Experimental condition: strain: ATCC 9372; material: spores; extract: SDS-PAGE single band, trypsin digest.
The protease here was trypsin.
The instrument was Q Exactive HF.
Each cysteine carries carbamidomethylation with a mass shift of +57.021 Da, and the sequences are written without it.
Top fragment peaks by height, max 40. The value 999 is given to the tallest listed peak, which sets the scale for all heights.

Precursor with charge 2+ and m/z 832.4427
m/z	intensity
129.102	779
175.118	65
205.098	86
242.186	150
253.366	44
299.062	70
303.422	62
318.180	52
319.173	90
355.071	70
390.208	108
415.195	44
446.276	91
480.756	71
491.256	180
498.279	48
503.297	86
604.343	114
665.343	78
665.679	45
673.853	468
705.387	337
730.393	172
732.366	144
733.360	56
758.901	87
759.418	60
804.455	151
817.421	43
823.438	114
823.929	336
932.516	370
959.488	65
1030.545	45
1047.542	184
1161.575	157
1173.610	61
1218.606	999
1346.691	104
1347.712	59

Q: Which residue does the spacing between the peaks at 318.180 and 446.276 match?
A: The gap is 128.096, which matches lysine (K), residue mass 128.095.

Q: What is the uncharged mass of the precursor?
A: M = (m/z − 1.00728) × 2 = 1662.871 Da.

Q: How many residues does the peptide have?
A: It contains 16 residues.

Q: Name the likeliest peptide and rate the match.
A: FGLKGNDQVTLTASGR
Estimated probability: 99%
Not ruled out: n/a

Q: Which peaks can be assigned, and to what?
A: 1218.606 = y12, 673.853 = y13^2+, 932.516 = y9, 705.387 = y7, 823.929 = p-17^2+, 1047.542 = y10, 491.256 = y5, 730.393 = y14^2+, 1161.575 = y11, 804.455 = y8, 242.186 = internal LK, 732.366 = b7, 604.343 = y6, 823.438 = p-18^2+, 390.208 = y4, 1346.691 = y13, 446.276 = b4, 319.173 = y3, 758.901 = y15^2+, 503.297 = b5, 205.098 = b2, 665.343 = y13-17^2+, 175.118 = y1, 959.488 = b9, 1173.610 = b11, 318.180 = b3, 415.195 = internal KGND

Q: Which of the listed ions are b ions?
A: b2, b3, b4, b5, b7, b9 and b11.

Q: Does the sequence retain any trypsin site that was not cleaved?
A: 1 altogether: after K4.

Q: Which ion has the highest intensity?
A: Ion y12 is the peak at m/z 1218.606: the last 12 residues (GNDQVTLTASGR), charge 1+.

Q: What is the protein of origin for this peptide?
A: Bifunctional cytochrome P450/NADPH--P450 reductase (BATR1942_01195, A0ABN3Z921), residues 730 to 745.